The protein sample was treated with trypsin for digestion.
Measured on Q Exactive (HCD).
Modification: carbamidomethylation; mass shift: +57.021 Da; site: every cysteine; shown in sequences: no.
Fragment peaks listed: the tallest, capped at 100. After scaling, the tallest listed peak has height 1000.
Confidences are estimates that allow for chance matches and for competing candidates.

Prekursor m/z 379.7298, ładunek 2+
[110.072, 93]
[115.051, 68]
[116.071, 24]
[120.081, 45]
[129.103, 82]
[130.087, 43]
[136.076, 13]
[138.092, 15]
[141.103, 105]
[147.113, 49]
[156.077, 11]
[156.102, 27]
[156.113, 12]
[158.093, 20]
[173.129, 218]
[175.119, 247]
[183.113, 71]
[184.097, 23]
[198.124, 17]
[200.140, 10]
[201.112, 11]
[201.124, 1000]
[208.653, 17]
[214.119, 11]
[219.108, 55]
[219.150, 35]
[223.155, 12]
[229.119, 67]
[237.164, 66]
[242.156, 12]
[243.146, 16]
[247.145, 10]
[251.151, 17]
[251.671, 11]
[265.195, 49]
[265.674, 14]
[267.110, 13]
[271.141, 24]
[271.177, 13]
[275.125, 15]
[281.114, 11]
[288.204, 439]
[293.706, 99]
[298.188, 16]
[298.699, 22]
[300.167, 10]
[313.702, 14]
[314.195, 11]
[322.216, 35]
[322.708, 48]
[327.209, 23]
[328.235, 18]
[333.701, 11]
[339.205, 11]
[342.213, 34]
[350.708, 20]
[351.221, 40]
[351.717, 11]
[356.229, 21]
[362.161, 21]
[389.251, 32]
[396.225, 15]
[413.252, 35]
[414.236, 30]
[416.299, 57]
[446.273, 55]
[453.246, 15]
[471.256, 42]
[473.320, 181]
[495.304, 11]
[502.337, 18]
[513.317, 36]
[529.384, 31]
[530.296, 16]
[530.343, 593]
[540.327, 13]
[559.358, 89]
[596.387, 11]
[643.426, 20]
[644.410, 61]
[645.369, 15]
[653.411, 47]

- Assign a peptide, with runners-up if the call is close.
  {"GGVVGTLR": "85%", "GEVGKLR": "15%"}
The evidence is split between these peptides.

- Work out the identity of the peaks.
  115.05 b2 | 158.09 y1-NH3 | 175.12 y1 | 214.12 b3 | 271.18 y2-NH3 | 288.20 y2 | 313.70 y6-H2O 2+ | 314.20 y6-NH3 2+ | 322.71 y6 2+ | 342.21 y7-H2O 2+ | 351.22 y7 2+ | 389.25 y3 | 446.27 y4 | 453.25 b6-H2O | 471.26 b6 | 644.41 y6

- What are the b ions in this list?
  b2, b3 and b6.

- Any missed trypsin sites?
  No missed cleavages.

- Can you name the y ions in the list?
  y1, y2, y3, y4, y6 and y7.

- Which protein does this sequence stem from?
  Protein HGH1 homolog (HGH1, Q9BTY7), residues 218 to 225.